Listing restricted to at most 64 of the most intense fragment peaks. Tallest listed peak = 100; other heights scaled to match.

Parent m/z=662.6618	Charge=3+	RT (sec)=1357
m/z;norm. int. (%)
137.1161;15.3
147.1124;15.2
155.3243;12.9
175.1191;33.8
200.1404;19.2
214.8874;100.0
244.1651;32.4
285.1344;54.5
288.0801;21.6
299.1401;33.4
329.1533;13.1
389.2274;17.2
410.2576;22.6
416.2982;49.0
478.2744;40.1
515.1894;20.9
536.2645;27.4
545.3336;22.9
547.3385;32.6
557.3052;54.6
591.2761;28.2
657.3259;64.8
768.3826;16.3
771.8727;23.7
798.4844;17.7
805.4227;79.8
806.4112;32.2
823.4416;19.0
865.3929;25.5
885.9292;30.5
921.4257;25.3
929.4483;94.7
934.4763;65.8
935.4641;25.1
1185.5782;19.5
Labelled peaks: 147.1124 y1 | 416.2982 y3 | 545.3336 y4 | 805.4227 y6 | 934.4763 y7 | 536.2645 y8^2+ | 1185.5782 y9 | 657.3259 y10^2+ | 771.8727 y12^2+ | 885.9292 y14^2+ | 929.4483 y15^2+ | 591.2761 b10^2+ | 200.1404 y3-17^2+
Match: KSEVNDKNHEMEEIRK (high)
Mods: none | Molecular formula: C81H136N26O30S | Matched intensity: 45% | Bonds covered: 11 of 15 | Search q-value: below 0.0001 | Protein: Structural maintenance of chromosomes protein 1A (Smc1a, Q9CU62) | Protein's organism: Mus musculus | Measured neutral mass: 1984.964 Da | Residues the ladder does not order: E3-V4, N5-D6, M11-E12, I14-R15

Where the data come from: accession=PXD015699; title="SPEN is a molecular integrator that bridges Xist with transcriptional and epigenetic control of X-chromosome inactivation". Sample: Mus musculus. Conditions of this sample: material: nuclear extract; extract: GFP-trap immunoprecipitate. Protein digestion was performed with trypsin. The instrument in this experiment was Q Exactive HF-X; ions were fragmented by HCD.